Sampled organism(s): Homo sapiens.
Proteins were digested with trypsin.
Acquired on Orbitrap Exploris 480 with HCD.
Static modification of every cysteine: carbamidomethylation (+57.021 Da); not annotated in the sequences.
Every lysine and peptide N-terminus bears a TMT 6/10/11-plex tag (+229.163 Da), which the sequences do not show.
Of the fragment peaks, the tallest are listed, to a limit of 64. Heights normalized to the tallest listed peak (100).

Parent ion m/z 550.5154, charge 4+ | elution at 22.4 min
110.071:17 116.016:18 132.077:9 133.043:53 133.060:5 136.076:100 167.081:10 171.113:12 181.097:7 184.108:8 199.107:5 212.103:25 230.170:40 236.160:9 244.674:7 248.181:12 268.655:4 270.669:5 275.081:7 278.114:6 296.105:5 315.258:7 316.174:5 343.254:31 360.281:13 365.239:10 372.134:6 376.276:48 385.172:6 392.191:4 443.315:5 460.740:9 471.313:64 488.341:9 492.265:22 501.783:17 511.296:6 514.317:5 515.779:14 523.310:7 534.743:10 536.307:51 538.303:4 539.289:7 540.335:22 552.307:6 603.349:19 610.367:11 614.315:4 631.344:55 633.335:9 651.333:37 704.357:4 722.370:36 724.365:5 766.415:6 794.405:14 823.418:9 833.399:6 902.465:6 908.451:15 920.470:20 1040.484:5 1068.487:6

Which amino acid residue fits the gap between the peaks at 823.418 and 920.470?
The spacing of 97.052 matches proline (P), whose residue mass is 97.053.

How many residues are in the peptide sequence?
A total of 14 residues.

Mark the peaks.
y1 +K 376.276; y2 +C 536.307; y2^2+ 268.655; y3 +D 651.333; y4 +A 722.370; y5 +T 823.418; y6 +P 920.470; y6^2+ 460.740; b1 +L 343.254; b2 +Q 471.313; b3 +C 631.344; b4 +Y 794.405; b5 +N 908.451; b6 +C 1068.487; y4-18 704.357; y6-18 902.465; b3-17 614.315; a1 315.258; a2 443.315; a3 603.349; a4 766.415; a6 1040.484; internal-PT-28 171.113; internal-PT-18 181.097; internal-PN-28 184.108; internal-PT 199.107; internal-PN 212.103; internal-NC 275.081; internal-YN 278.114; internal-NCP 372.134; internal-PTAD 385.172; immonium C(cam) 133.043; immonium Y 136.076; whole tag 230.170

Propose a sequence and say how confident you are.
LQCYNCPNPTADCK
Estimated probability: 0.99